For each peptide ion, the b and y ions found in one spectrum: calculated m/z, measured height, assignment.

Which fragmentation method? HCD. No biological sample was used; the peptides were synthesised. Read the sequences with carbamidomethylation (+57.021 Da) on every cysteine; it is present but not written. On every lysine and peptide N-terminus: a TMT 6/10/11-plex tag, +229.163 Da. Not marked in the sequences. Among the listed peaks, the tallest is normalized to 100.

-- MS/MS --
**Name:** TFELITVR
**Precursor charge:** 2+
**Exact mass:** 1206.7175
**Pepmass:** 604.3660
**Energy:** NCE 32
# m/z|norm. int.|assignment
175.119|90.0|y1
274.187|7.0|y2
331.218|24.0|b1
375.235|8.0|y3
478.286|10.0|b2
488.319|6.0|y4
601.403|51.0|y5
607.329|88.0|b3
720.413|100.0|b4
730.446|17.0|y6
833.497|76.0|b5
877.514|52.0|y7
934.545|72.0|b6
1033.613|28.0|b7

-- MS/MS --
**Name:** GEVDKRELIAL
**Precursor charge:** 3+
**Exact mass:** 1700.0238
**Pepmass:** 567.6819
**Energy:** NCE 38
# m/z|norm. int.|assignment
132.102|10.4|y1
203.139|13.4|y2
287.192|3.0|b1
416.234|16.4|b2
494.297|11.9|b5(2+)
515.303|11.9|b3
536.358|100.0|y7(2+)
558.350|6.0|y5
572.348|1.5|b6(2+)
593.871|1.5|y8(2+)
630.330|82.1|b4
636.869|3.0|b7(2+)
643.406|3.0|y9(2+)
693.411|4.5|b8(2+)
749.953|1.5|b9(2+)

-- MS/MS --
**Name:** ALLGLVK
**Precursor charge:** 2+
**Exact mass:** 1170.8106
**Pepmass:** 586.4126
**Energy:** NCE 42
# m/z|norm. int.|assignment
301.207|100.0|b1
376.276|84.0|y1
414.291|82.0|b2
475.344|39.0|y2
527.375|35.0|b3
584.397|45.0|b4
588.428|15.0|y3
645.450|53.0|y4
697.481|32.0|b5
758.534|36.0|y5
796.549|19.0|b6
871.618|12.0|y6

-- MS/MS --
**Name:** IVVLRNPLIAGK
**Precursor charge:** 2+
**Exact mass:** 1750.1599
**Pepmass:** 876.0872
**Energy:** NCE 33
# m/z|norm. int.|assignment
343.254|63.0|b1
376.276|46.0|y1
433.297|77.0|y2
442.323|39.0|b2
504.334|100.0|y3
541.391|36.0|b3
549.353|7.0|y8(2+)
567.882|9.0|b8(2+)
605.895|13.0|y9(2+)
617.418|35.0|y4
624.424|17.0|b9(2+)
654.475|23.0|b4
655.430|8.0|y10(2+)
659.942|20.0|b10(2+)
688.453|10.0|b11(2+)
704.964|18.0|y11(2+)
730.502|9.0|y5
810.576|47.0|b5
827.555|99.0|y6
924.619|52.0|b6
941.598|55.0|y7
1097.699|11.0|y8
1134.756|13.0|b8
1210.783|14.0|y9
1247.840|36.0|b9
1309.852|16.0|y10
1318.877|31.0|b10
1375.899|11.0|b11
1408.920|24.0|y11